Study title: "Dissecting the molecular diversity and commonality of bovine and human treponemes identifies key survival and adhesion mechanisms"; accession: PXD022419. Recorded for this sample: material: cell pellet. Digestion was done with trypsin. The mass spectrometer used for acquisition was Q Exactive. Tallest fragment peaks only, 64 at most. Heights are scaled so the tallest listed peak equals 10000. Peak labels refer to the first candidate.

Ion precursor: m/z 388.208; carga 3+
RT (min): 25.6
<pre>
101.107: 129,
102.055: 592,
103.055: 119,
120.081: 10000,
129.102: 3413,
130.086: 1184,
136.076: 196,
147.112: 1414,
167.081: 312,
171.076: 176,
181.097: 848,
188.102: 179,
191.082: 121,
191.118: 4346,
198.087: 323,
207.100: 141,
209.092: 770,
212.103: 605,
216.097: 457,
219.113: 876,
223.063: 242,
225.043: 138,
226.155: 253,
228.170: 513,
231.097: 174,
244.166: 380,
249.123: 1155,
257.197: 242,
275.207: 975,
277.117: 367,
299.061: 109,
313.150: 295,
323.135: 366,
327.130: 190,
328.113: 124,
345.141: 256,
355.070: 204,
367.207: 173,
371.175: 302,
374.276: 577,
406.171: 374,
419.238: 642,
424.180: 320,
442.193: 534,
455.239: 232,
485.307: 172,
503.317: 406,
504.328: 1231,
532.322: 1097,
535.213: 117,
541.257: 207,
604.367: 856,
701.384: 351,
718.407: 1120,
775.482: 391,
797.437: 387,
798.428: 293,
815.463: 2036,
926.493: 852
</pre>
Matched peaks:
ion	m/z
immonium K	101.107
immonium E	102.055
immonium F	120.081
y1-H2O	129.102
y1-NH3	130.086
y1	147.112
NT-CO internal	188.102
a2	191.118
NT-H2O internal	198.087
PN internal	212.103
NT internal	216.097
b2	219.113
VK internal	228.170
TE internal	231.097
FE-CO internal	249.123
y2-H2O	257.197
y2	275.207
FE internal	277.117
PNT internal	313.150
NTE-H2O internal	327.130
NTE internal	345.141
y3	374.276
EPNT internal	442.193
y4-H2O	485.307
y4	503.317
PNTEV internal	541.257
y5	604.367
y6-NH3	701.384
y6	718.407
y7-NH3	798.428
y7	815.463
y8-H2O	926.493
Proposed sequence: AFEPNTEVKK (confidence 99%)
Monoisotopic mass: 1161.6030 Da; Bond coverage: 8 of 9; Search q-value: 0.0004; Source protein: Leucine-rich repeat domain-containing protein (HMPREF9195_01438, A0AA87NLN1); Observed mass: 1161.602 Da; Residues the ladder does not order: A1-F2